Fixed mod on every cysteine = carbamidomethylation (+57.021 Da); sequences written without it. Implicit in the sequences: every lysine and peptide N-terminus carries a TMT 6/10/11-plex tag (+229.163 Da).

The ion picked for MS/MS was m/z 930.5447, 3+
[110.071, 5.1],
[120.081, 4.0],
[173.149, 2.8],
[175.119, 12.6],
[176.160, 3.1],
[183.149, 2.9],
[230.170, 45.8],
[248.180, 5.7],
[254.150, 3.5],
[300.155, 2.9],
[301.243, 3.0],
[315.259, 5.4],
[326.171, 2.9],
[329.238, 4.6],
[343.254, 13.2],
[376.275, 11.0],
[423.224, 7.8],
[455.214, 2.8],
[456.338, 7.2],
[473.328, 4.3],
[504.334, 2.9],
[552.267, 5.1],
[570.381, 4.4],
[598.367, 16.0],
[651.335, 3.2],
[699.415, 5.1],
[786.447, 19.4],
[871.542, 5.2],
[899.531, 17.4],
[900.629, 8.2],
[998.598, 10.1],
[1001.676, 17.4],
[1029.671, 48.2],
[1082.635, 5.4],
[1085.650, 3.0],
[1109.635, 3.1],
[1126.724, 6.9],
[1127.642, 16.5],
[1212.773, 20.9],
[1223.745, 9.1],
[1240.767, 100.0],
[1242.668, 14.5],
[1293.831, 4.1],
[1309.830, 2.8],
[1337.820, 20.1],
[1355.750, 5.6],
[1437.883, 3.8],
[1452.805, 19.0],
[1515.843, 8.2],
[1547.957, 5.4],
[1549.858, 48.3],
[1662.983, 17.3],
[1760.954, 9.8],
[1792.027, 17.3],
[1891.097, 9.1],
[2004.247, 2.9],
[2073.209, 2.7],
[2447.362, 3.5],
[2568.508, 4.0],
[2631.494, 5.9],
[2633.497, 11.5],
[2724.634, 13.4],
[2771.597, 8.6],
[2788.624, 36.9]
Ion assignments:
175.119,y1 +R
598.367,y6
699.415,y7 +T
786.447,y8 +S
899.531,y9 +I
998.598,y10 +V
1127.642,y11 +E
1242.668,y12 +D
1355.750,y13 +I
1452.805,y14 +P
1549.858,y15 +P
1760.954,y17 +PN
2447.362,y21
343.254,b1 +L
456.338,b2 +L
900.629,b4 +SK
1029.671,b5 +E
1126.724,b6 +P
1240.767,b7 +N
1337.820,b8 +P
1547.957,b10 +PI
1662.983,b11 +D
1792.027,b12 +E
1891.097,b13 +V
1109.635,y11-H2O
1223.745,b7-NH3
2073.209,b15-H2O
315.259,a1
1001.676,a5
1212.773,a7
1309.830,a8
254.150,int. PGV
326.171,int. PID
423.224,int. PPID
455.214,int. PIDE
552.267,int. PPIDE
651.335,int. PPIDEV
230.170,cleaved tag
Possible sequences:
* LLSKEPNPPIDEVISTPGVVAR 0.99
Mods: only the fixed ones | Chemical formula: C120[13C]8H215N29[15N]2O37 | Monoisotopic mass: 2788.6104 Da | Mass error: +0.7 ppm | From protein: Importin subunit alpha-5 (KPNA1, P52294) | Protein's organism: Homo sapiens

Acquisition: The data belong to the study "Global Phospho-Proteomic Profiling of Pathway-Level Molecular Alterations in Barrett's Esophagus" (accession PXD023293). The sample was obtained from Homo sapiens. Protease used: trypsin. Source instrument: Q Exactive HF-X. The software merged each recognised isotope cluster into one peak at charge 1.